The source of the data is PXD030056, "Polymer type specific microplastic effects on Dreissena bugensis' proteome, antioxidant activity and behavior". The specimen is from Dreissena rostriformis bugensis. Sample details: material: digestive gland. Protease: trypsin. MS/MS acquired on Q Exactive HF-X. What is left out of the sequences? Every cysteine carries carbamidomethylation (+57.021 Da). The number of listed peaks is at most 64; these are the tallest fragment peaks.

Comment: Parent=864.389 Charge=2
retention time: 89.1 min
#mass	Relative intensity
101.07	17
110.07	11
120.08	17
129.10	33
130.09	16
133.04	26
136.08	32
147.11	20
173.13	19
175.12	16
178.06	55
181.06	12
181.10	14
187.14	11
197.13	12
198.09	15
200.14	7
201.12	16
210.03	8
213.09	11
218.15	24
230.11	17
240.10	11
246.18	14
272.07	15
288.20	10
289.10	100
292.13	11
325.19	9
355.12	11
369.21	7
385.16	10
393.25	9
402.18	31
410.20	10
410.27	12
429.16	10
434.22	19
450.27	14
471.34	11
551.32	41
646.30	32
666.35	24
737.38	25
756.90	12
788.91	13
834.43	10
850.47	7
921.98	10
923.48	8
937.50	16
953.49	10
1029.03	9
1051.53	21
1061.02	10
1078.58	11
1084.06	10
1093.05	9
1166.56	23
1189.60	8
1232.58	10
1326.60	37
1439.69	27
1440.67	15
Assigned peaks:
  147.11 y1
  246.18 y2
  393.25 y3
  450.27 y4
  551.32 y5
  666.35 y6
  737.38 y7
  850.47 y8
  937.50 y9
  1051.53 y10
  1166.56 y11
  1326.60 y12
  1439.69 y13
  289.10 b2
  402.18 b3
  129.10 y1-H2O
  130.09 y1-NH3
  272.07 b2-NH3
  385.16 b3-NH3
  133.04 a1
  173.13 int. SL-CO
  201.12 int. SL
  101.07 imm(Q)
  120.08 imm(F)
Rank 1: CQLCDNSLADTGFVK, 99%
Calculated monoisotopic mass: 1726.7655 Da | Bonds covered: 13 of 14 | Precursor neutral mass: 1726.763 Da | Order taken from the database: C1-Q2